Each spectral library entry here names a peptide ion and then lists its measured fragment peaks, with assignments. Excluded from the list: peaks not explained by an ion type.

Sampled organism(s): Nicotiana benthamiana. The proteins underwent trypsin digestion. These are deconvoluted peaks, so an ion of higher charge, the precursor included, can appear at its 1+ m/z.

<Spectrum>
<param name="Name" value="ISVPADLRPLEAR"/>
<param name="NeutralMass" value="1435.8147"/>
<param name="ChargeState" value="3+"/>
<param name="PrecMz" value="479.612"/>
<mzs>1137.636 1323.736 854.520 1236.704 246.156 201.123 1120.611 1040.584 173.128 282.181 585.335 183.113 175.119 969.547 284.124</mzs>
<intensities>100 57 37 22 11 9 7 6 5 4 4 4 4 3 3</intensities>
<assignment>"y10" "y12" "y7" "y11" "y2" "b2" "y10-NH3" "y9" "a2" "b3-H2O" "y5" "b2-H2O" "y1" "y8" "int. PAD"</assignment>
</Spectrum>
Match probability: 99%

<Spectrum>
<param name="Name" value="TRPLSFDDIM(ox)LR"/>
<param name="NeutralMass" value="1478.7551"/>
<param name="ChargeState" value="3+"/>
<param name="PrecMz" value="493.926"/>
<mzs>120.081 555.324 778.375 435.238 537.314 663.348 714.377 932.446 468.292 548.322 175.119 599.351 702.390 258.156 371.240 241.129 674.398 288.203 484.323</mzs>
<intensities>100 38 27 24 22 21 20 19 16 15 13 13 12 11 10 10 10 10 8</intensities>
<assignment>"immonium F" "b5" "y6" "y3" "b5-H2O" "y5" "y6-CH4SO" "b8" "b4" "y4" "y1" "y5-CH4SO" "b6" "b2" "y3-CH4SO" "b2-NH3" "a6" "y2" "y4-CH4SO"</assignment>
</Spectrum>
Match probability: 99%

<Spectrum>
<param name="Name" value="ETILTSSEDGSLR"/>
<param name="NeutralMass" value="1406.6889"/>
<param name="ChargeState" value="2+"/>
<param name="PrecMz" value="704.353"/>
<mzs>326.171 951.437 213.087 850.391 763.358 344.182 175.119 231.098 432.257 547.285</mzs>
<intensities>100 87 80 60 59 59 50 41 34 22</intensities>
<assignment>"b3-H2O" "y9" "b2-H2O" "y8" "y7" "b3" "y1" "b2" "y4" "y5"</assignment>
</Spectrum>
Match probability: 99%

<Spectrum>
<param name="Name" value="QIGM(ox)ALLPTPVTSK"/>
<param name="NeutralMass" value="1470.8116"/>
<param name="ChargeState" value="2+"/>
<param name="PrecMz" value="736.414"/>
<mzs>729.413 842.498 214.155 500.217 1230.676 531.313 429.180 955.581 1026.619 1166.677 613.300 335.192 242.150 197.128 711.403 234.145 129.102 389.185 147.113 725.403 276.101 923.504 630.327 743.410 1173.654 632.361 299.171 101.071 224.139</mzs>
<intensities>100 53 40 39 35 34 31 27 26 18 18 14 14 12 8 7 7 6 6 6 6 5 5 5 5 4 4 4 4</intensities>
<assignment>"y7" "y8" "a2" "b5-NH3" "y12" "y5" "b4-NH3" "y9" "y10" "y12-CH4SO" "b6-NH3" "y3" "b2" "int. PV" "y7-H2O" "y2" "y1-H2O" "int. IGM(ox)A" "y1" "b7-H2O" "int. GM(ox)A" "b9-H2O" "b6" "b7" "y11" "y6" "b3" "a1" "b2-H2O"</assignment>
</Spectrum>
Match probability: 99%